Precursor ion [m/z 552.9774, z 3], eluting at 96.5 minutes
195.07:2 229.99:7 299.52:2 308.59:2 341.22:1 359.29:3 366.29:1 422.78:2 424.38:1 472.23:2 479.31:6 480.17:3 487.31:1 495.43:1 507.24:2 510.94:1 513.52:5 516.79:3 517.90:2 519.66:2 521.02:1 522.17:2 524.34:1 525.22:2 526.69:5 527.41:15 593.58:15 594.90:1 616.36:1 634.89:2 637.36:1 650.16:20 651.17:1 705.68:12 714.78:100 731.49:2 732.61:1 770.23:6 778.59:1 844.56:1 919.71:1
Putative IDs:
1) TQELLDILDEKAIR	0.99
Formula: C72H125N19O25
Mass error: +0.6 ppm
Taxon: Gallus gallus
Precursor neutral mass: 1655.910 Da
Peak assignments: 229.99 (b2) | 472.23 (b4) | 479.31 (y8 2+) | 519.66 (y13 3+) | 593.58 (y10 2+) | 650.16 (y11 2+ or b11 2+) | 705.68 (y12-H2O 2+) | 714.78 (y12 2+) | 731.49 (y6)

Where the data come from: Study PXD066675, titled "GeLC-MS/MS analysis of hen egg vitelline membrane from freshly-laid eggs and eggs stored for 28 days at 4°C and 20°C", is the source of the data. Sample origin: Gallus gallus. Protease for the digest: trypsin. Instrument: LTQ Orbitrap Velos. MS2 resolution: low (0.5 m/z tolerance).